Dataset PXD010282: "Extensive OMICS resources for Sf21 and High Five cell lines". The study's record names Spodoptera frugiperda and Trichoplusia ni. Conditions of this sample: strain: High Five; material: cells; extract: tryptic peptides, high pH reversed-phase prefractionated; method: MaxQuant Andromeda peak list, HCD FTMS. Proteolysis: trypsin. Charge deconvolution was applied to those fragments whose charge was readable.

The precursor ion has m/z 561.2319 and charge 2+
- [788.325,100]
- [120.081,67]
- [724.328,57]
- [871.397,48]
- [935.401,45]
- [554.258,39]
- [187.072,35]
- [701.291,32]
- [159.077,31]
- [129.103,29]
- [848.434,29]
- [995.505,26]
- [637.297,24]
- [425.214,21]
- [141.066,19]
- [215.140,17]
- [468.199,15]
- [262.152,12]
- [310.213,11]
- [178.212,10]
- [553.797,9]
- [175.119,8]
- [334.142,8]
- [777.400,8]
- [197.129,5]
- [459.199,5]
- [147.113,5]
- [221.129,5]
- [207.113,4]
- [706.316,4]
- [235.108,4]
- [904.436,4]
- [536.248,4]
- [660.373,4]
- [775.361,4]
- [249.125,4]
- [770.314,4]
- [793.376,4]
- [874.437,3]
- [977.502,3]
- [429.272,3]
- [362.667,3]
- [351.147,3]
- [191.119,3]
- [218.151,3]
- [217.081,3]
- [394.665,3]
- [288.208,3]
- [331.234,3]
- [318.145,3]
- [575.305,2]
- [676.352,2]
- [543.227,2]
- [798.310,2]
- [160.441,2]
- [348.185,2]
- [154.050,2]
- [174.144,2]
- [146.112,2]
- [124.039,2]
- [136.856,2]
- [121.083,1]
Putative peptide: GEFSM[+15.9949]EYSR (0.99)
Calculated monoisotopic mass: 1120.4495 Da
Share of listed intensity explained: 70%
Residues the ladder does not order: G1-E2
Fragment ions: imm F (120.081), imm F iso1 (121.083), a2+ (159.077), y1+ (175.119), b2+ (187.072), FS-CO internal (207.113), FS internal (235.108), y2+ (262.152), b3+ (334.142), y5++ (351.147), y6-CH4SO++ (362.667), y6++ (394.665), y3+ (425.214), y7-H2O++ (459.199), y7++ (468.199), y4-H2O+ (536.248), y4+ (554.258), y5-CH4SO+ (637.297), y5+ (701.291), y6-CH4SO+ (724.328), y6-H2O+ (770.314), y6+ (788.325), y7-CH4SO+ (871.397), y7+ (935.401)